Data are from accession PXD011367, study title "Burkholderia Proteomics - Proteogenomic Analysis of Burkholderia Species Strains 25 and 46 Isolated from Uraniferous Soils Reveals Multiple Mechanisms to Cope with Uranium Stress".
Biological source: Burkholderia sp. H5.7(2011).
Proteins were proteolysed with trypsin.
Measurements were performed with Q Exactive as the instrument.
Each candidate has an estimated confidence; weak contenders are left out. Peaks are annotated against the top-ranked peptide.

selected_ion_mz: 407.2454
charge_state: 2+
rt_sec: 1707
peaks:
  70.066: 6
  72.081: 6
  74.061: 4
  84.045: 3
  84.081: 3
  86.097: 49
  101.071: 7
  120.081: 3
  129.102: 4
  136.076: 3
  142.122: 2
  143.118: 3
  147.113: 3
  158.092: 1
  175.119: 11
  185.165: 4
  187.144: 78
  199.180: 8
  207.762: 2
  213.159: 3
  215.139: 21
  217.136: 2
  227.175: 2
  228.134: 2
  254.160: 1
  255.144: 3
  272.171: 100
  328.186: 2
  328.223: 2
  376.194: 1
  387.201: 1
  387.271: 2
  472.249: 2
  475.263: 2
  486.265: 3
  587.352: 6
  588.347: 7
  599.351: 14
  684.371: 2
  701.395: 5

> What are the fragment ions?
175.119 y1; 272.171 y2; 387.201 y3; 486.265 y4; 599.351 y5; 215.139 b2; 328.223 b3; 158.092 y1-NH3; 254.160 y2-H2O; 255.144 y2-NH3; 74.061 a1; 187.144 a2; 185.165 internal-IV-CO; 199.180 internal-II-CO; 213.159 internal-IV; 227.175 internal-II; 328.186 internal-IVD; 70.066 Imm-P; 72.081 Imm-V; 86.097 Imm-L/I

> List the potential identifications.
TIIVDPR
Assignment confidence: 90%
Alternative assignments: TLLVDPR [5%]

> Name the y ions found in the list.
y1, y2, y3, y4 and y5.